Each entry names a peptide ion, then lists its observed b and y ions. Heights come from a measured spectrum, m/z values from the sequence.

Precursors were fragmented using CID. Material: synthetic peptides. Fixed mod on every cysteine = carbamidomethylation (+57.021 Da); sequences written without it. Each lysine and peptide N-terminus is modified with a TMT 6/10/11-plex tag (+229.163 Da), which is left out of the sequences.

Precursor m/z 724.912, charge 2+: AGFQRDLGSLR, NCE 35
288.203 <1> "y2"
301.207 <2> "b1"
358.229 <2> "b2"
432.257 <2> "y4"
452.746 <8> "b6 2+"
505.297 <3> "b3"
509.288 <2> "b7 2+"
537.798 <1> "b8 2+"
545.341 <100> "y5"
546.301 <20> "y9 2+"
574.812 <1> "y10 2+"
581.314 <5> "b9 2+"
633.356 <5> "b4"
637.856 <13> "b10 2+"
660.367 <11> "y6"
789.457 <7> "b5"
816.469 <2> "y7"
904.484 <92> "b6"
1017.568 <1> "b7"
1074.589 <2> "b8"
1161.621 <2> "b9"
1274.705 <11> "b10"

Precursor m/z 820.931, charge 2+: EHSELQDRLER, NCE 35
304.162 <3> "y2"
359.213 <13> "b1"
417.246 <20> "y3"
465.262 <1> "y7 2+"
496.272 <9> "b2"
534.762 <1> "b7 2+"
573.347 <51> "y4"
583.304 <9> "b3"
612.812 <11> "b8 2+"
641.829 <61> "y10 2+"
669.354 <4> "b9 2+"
688.374 <4> "y5"
712.346 <27> "b4"
733.875 <77> "b10 2+"
825.430 <6> "b5"
929.516 <10> "y7"
953.489 <9> "b6"
1058.559 <1> "y8"
1068.516 <100> "b7"
1145.591 <1> "y9"
1224.617 <6> "b8"
1282.650 <6> "y10"
1337.701 <3> "b9"
1466.744 <30> "b10"

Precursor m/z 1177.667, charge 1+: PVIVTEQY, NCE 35
426.291 <26> "b2"
539.375 <53> "b3"
540.230 <2> "y4"
638.444 <67> "b4"
639.298 <2> "y5"
739.492 <34> "b5"
868.534 <74> "b6"
996.593 <100> "b7"

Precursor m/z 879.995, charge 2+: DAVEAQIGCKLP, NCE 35
345.197 <4> "b1"
416.234 <4> "b2"
515.303 <5> "b3"
586.413 <2> "y3"
644.345 <11> "b4"
715.382 <5> "b5"
746.443 <2> "y4"
765.921 <33> "b10 2+"
803.465 <12> "y5"
822.463 <100> "b11 2+"
843.441 <11> "b6"
916.549 <5> "y6"
956.525 <8> "b7"
1013.547 <2> "b8"
1044.607 <3> "y7"
1115.644 <8> "y8"
1173.577 <2> "b9"
1244.687 <5> "y9"
1343.755 <2> "y10"
1414.793 <3> "y11"

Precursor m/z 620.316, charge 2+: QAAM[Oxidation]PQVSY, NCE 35
182.081 <2> "y1"
269.113 <29> "y2"
358.229 <2> "b1"
368.182 <6> "y3"
429.266 <4> "b2"
496.240 <10> "y4"
500.303 <10> "b3"
593.293 <75> "y5"
647.338 <100> "b4"
740.328 <8> "y6"
744.391 <2> "b5"
811.365 <2> "y7"
872.450 <18> "b6"
882.403 <2> "y8"
971.518 <69> "b7"
1058.550 <4> "b8"

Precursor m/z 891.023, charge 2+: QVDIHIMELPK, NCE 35
358.229 <13> "b1"
376.276 <17> "y1"
411.737 <7> "b5 2+"
457.297 <9> "b2"
468.279 <1> "b6 2+"
473.328 <100> "y2"
533.799 <5> "b7 2+"
572.324 <88> "b3"
586.413 <30> "y3"
598.321 <6> "b8 2+"
654.863 <2> "b9 2+"
662.878 <36> "y9 2+"
685.408 <37> "b4"
703.389 <2> "b10 2+"
712.413 <2> "y10 2+"
715.455 <14> "y4"
822.467 <44> "b5"
846.496 <51> "y5"
935.551 <33> "b6"
959.580 <25> "y6"
1066.592 <17> "b7"
1096.639 <36> "y7"
1195.634 <46> "b8"
1209.723 <46> "y8"
1308.718 <60> "b9"
1324.750 <13> "y9"
1405.771 <4> "b10"
1423.818 <12> "y10"

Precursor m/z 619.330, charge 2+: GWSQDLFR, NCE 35
175.119 <2> "y1"
287.192 <4> "b1"
322.187 <2> "y2"
435.271 <86> "y3"
473.271 <7> "b2"
550.298 <2> "y4"
560.303 <3> "b3"
678.357 <1> "y5"
688.362 <5> "b4"
765.389 <7> "y6"
803.389 <100> "b5"
916.473 <20> "b6"
951.468 <4> "y7"
1063.541 <14> "b7"